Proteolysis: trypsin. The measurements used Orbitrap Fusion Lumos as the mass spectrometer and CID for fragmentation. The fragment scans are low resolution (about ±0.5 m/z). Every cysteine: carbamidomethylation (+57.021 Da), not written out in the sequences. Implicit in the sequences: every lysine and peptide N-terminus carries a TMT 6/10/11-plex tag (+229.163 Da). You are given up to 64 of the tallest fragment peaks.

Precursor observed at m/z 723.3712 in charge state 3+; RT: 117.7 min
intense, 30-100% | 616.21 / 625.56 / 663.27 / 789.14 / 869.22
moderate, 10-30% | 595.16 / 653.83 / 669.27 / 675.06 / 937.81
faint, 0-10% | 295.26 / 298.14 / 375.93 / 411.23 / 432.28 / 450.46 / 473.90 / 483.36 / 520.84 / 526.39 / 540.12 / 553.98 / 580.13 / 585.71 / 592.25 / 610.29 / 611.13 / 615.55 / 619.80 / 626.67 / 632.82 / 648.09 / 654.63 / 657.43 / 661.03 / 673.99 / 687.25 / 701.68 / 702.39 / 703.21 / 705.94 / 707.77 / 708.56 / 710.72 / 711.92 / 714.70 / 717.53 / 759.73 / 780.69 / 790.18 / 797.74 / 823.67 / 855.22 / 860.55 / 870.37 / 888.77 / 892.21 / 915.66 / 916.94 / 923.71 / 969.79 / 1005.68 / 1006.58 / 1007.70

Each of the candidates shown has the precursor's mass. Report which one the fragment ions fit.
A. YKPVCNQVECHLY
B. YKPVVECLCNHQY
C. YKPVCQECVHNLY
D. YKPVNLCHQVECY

(A)

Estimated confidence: 0.99
Peak identities: y4 = 592.25, b11+++ = 625.56, b12+++ = 663.27, b7++ = 675.06, b9++ = 789.14, b10++ = 869.22, b11++ = 937.81